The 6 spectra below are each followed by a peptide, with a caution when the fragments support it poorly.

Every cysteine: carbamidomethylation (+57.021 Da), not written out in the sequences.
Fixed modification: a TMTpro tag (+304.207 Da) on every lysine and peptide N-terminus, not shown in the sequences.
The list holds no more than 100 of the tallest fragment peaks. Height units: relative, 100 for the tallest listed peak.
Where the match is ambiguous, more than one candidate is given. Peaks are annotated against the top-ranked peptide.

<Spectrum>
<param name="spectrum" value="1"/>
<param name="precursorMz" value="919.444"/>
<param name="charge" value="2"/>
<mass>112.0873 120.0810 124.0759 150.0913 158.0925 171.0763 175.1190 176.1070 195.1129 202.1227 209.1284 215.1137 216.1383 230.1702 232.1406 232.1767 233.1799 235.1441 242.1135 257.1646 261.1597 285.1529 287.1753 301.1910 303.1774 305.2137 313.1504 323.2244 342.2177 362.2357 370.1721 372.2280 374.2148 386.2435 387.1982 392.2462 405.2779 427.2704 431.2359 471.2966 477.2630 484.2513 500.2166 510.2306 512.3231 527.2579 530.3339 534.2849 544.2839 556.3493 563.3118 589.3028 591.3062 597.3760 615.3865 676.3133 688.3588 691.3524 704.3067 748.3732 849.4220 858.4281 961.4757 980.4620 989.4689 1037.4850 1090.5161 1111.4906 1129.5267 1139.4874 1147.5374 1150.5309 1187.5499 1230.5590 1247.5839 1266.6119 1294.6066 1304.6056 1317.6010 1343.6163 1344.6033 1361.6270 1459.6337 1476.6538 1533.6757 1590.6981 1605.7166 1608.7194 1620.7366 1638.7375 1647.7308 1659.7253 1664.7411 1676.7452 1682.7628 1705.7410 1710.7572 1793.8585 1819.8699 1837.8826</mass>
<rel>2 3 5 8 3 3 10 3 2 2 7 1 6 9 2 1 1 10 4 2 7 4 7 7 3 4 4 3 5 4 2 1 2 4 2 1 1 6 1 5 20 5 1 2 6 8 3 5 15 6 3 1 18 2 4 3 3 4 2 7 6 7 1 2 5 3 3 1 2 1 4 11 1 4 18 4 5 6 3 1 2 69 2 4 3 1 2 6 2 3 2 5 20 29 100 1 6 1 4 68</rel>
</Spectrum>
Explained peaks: {"y15": 1361.6270, "precursor": 1837.8826, "b2": 477.2630, "b4": 591.3062, "y13": 1247.5839, "y6": 544.2839, "y12": 1150.5309, "y1": 175.1190, "y6-NH3": 527.2579, "y8": 748.3732, "b7": 858.4281, "y14": 1304.6056, "y9": 849.4220, "b11": 1294.6066, "b3": 534.2849, "b8": 989.4689, "b10": 1147.5374, "P[+15.9949]GA internal": 242.1135, "cleaved tag": 305.2137, "b1": 362.2357, "y13-NH3": 1230.5590, "y16": 1476.6538, "P[+15.9949]GAA internal": 313.1504, "a11": 1266.6119, "y7": 691.3524, "b5": 688.3588, "y11": 1037.4850, "b9": 1090.5161, "y3": 303.1774, "a4": 563.3118, "Imm-F": 120.0810, "y1-NH3": 158.0925, "Imm-R-NH3": 112.0873, "y10": 980.4620, "y2": 232.1406, "b10-H2O": 1129.5267, "y15-NH3": 1344.6033, "y4": 374.2148, "P[+15.9949]GAAG internal": 370.1721, "y16-NH3": 1459.6337, "a8": 961.4757, "y15-H2O": 1343.6163, "y5": 431.2359, "y2-NH3": 215.1137, "PP[+15.9949]GMT internal": 500.2166}
Shortlist: {"GDGGPP[+15.9949]GMTGFP[+15.9949]GAAGR": "probable"}
Protein's organism: Homo sapiens

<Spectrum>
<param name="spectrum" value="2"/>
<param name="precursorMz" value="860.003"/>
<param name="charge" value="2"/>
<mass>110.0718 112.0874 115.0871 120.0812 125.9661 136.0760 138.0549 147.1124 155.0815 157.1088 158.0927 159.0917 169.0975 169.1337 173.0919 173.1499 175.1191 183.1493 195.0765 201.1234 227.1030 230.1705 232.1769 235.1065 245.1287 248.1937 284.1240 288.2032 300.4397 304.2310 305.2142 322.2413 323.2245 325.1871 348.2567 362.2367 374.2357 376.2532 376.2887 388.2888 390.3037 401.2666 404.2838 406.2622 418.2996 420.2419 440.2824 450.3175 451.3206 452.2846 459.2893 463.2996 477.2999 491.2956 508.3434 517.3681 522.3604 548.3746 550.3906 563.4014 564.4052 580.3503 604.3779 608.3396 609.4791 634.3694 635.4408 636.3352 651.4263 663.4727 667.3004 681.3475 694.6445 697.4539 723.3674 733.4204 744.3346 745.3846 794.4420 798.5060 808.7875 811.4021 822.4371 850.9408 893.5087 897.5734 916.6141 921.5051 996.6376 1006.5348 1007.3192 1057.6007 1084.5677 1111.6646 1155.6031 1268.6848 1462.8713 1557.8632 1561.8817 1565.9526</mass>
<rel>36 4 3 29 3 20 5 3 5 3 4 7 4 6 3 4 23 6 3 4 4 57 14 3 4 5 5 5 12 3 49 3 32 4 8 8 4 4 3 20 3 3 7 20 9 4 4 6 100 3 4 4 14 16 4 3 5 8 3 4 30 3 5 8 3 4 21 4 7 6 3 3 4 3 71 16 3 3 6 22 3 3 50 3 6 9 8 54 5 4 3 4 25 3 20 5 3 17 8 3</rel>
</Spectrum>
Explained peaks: {"y1": 451.3206, "b4": 723.3674, "b6": 921.5051, "b5": 822.4371, "cleaved tag": 305.2142, "y2": 564.4052, "b7": 1084.5677, "y4": 798.5060, "y3": 635.4408, "Imm-Y": 136.0760, "b1": 406.2622, "b8": 1155.6031, "b2": 477.2999, "y5": 897.5734, "b3": 608.3396, "a6": 893.5087, "a5": 794.4420, "y6": 996.6376, "b9": 1268.6848, "b2-H2O": 459.2893, "y7": 1111.6646, "YA internal": 235.1065, "a3": 580.3503}
Shortlist: {"TAMDVVYALK": "confident"}
Protein's organism: Homo sapiens

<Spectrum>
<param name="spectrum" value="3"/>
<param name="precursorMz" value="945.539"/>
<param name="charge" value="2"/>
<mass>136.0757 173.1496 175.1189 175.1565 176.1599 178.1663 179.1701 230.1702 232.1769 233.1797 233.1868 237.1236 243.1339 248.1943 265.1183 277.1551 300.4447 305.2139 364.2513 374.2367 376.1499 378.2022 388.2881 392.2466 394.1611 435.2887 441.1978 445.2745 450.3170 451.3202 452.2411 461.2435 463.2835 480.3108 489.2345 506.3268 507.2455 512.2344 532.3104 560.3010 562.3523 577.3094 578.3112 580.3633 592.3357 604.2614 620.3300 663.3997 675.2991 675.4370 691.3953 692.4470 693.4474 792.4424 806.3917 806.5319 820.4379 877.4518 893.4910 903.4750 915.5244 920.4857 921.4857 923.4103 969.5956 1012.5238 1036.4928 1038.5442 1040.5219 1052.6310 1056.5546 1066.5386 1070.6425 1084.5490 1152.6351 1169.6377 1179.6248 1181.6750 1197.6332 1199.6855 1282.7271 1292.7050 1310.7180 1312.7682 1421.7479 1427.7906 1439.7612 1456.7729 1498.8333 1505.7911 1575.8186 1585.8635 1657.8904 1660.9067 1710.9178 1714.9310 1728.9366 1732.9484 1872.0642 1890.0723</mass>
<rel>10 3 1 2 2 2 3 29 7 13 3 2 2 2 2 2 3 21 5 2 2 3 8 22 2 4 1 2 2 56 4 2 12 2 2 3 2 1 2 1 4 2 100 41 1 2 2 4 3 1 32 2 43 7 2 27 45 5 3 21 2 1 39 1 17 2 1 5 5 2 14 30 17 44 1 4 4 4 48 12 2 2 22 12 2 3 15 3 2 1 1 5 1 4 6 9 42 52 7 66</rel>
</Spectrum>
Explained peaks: {"b3": 578.3112, "precursor": 1890.0723, "y1": 451.3202, "b8": 1197.6332, "b5": 820.4379, "b7": 1084.5490, "y3": 693.4474, "y2": 580.3633, "b6": 921.4857, "b4": 691.3953, "b7-H2O": 1066.5386, "y4": 806.5319, "b1": 392.2466, "b9": 1310.7180, "cleaved tag": 305.2139, "b6-H2O": 903.4750, "y6": 1070.6425, "y5": 969.5956, "b10": 1439.7612, "a7": 1056.5546, "b2": 463.2835, "y8": 1312.7682, "y7": 1199.6855, "Imm-Y": 136.0757, "a5": 792.4424, "a1": 364.2513, "a4": 663.3997, "a8": 1169.6377, "y2-H2O": 562.3523, "a2": 435.2887, "y7-H2O": 1181.6750, "b8-H2O": 1179.6248, "TYL internal": 378.2022, "a6": 893.4910, "y9": 1427.7906, "ETY internal": 394.1611, "a9": 1282.7271, "y6-H2O": 1052.6310, "TY internal": 265.1183, "b2-H2O": 445.2745, "IE internal": 243.1339, "ETY-H2O internal": 376.1499, "y10": 1498.8333, "IETY internal": 507.2455, "YL internal": 277.1551, "b9-H2O": 1292.7050, "b10-H2O": 1421.7479, "TY-CO internal": 237.1236, "y3-H2O": 675.4370, "b3-H2O": 560.3010}
Shortlist: {"SADIETYLLEK": "confident"}

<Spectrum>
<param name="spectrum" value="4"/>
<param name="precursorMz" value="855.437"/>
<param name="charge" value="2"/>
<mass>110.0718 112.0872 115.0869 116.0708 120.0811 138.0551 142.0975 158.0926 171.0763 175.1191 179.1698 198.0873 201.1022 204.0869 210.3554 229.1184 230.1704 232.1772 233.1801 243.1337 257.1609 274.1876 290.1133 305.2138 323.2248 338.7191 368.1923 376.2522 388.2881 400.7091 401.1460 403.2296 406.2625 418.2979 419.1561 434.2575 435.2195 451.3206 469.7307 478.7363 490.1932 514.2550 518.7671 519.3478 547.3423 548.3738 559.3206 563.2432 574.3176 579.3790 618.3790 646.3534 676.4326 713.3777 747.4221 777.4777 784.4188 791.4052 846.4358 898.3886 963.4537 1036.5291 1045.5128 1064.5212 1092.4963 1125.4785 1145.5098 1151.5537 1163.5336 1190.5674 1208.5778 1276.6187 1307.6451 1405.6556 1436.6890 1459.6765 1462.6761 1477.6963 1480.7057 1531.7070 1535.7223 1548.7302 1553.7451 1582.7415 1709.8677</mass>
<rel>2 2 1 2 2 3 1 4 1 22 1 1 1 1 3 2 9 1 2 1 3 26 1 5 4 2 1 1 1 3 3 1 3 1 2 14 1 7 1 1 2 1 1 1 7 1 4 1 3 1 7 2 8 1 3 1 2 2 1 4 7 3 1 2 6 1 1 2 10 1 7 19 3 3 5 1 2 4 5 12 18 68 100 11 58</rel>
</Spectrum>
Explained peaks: {"precursor": 1709.8677, "y2": 274.1876, "y1": 175.1191, "y12": 1276.6187, "b1": 434.2575, "y11": 1163.5336, "b3": 618.3790, "b9": 1208.5778, "b2": 547.3423, "y9": 963.4537, "y10": 1092.4963, "cleaved tag": 305.2138, "b11": 1436.6890, "y1-NH3": 158.0926, "y5": 559.3206, "b10": 1307.6451, "a7": 1036.5291, "y2-NH3": 257.1609, "a1": 406.2625, "b4": 747.4221, "b7": 1064.5212, "y6": 646.3534, "Imm-R-NH3": 112.0872, "b8": 1151.5537, "y7-H2O": 791.4052, "b9-H2O": 1190.5674, "a2": 519.3478, "y3": 403.2296, "precursor-H2O^2": 846.4358}
Shortlist: {"ELAED[-18.0106]GYSGVEVR": "likely"}

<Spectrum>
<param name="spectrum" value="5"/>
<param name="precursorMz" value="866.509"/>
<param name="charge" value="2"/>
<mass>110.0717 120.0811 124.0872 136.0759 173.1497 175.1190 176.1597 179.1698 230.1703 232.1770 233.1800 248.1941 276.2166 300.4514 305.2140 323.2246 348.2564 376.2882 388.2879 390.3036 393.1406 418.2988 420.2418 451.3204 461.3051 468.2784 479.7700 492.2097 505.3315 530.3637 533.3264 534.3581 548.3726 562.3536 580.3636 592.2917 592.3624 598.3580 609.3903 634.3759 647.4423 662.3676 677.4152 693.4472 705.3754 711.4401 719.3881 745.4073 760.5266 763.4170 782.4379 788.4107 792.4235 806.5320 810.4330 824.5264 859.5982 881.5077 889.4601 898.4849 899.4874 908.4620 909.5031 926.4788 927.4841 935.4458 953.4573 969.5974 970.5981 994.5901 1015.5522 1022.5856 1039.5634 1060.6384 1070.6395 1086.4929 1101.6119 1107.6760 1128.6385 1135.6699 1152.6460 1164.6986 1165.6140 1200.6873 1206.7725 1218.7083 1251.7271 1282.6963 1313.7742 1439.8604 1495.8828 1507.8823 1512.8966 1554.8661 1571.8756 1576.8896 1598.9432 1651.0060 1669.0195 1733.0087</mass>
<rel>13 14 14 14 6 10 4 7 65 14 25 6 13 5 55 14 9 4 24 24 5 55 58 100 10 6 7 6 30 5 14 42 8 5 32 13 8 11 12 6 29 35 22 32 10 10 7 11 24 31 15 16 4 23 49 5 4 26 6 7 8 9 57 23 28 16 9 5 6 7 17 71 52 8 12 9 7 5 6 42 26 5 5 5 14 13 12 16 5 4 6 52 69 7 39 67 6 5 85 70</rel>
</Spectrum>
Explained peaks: {"y1": 451.3204, "b1": 420.2418, "cleaved tag": 305.2140, "b6": 1039.5634, "b3": 662.3676, "y3": 693.4472, "y2": 580.3636, "b4": 763.4170, "a2": 505.3315, "b7": 1152.6460, "y4": 806.5320, "b5": 926.4788, "b2": 533.3264, "Imm-Y": 136.0759, "y6": 1070.6395, "b4-H2O": 745.4073, "b5-H2O": 908.4620, "a5": 898.4849, "a3": 634.3759, "y2-H2O": 562.3536, "y5": 969.5974}
Shortlist: {"DIETYLLEK": "confident"}

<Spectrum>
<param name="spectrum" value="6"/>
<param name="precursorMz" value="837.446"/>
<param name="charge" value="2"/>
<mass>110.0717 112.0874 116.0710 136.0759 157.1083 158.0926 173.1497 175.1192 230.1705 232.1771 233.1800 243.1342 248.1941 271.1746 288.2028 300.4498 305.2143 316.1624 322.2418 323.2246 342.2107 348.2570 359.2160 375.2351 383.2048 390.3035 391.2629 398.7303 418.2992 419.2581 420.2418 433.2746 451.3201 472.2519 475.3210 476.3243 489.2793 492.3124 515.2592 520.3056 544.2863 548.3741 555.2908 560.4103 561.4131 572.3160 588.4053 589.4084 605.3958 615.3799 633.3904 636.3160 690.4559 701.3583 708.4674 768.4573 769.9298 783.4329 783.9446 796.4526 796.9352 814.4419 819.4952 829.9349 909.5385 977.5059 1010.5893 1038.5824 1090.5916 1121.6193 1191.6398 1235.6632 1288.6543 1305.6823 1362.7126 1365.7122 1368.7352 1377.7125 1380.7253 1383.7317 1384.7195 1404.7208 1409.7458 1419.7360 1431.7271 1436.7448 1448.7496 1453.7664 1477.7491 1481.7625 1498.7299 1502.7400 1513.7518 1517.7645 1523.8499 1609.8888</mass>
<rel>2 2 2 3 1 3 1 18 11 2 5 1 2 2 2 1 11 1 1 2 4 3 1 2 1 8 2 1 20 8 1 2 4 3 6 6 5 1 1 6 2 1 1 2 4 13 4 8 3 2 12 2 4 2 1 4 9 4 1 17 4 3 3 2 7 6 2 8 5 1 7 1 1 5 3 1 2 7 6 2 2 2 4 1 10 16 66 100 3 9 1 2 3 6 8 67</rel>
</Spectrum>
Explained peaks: {"y1": 175.1192, "b4": 796.4526, "y5-CH4SO": 572.3160, "b3": 633.3904, "cleaved tag": 305.2143, "b10-H2O": 1481.7625, "b1": 419.2581, "b6": 1038.5824, "b5": 909.5385, "y10-CH4SO": 1191.6398, "b2": 520.3056, "y8-CH4SO": 977.5059, "y9-CH4SO": 1090.5916, "y4": 489.2793, "a4": 768.4573, "y7-CH4SO": 814.4419, "y1-NH3": 158.0926, "y4-NH3": 472.2519, "a3": 605.3958, "Imm-Y": 136.0759, "y2": 288.2028, "y2-NH3": 271.1746, "a1": 391.2629, "Imm-R-NH3": 112.0874, "y6-CH4SO": 701.3583, "y3": 375.2351, "b3-H2O": 615.3799, "y5": 636.3160, "a6": 1010.5893, "b7-CH4SO": 1121.6193, "a2": 492.3124, "b8-CH4SO": 1235.6632, "y1-H2O": 157.1083}
Shortlist: {"NTLYLQ[+0.9840]M[+15.9949]NSLR": "confident"}

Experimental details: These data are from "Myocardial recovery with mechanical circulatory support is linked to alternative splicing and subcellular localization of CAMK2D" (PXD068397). The sample was taken from Homo sapiens. Protease: trypsin. Acquisition instrument: Q Exactive HF-X. The software merged each recognised isotope cluster into one peak at charge 1.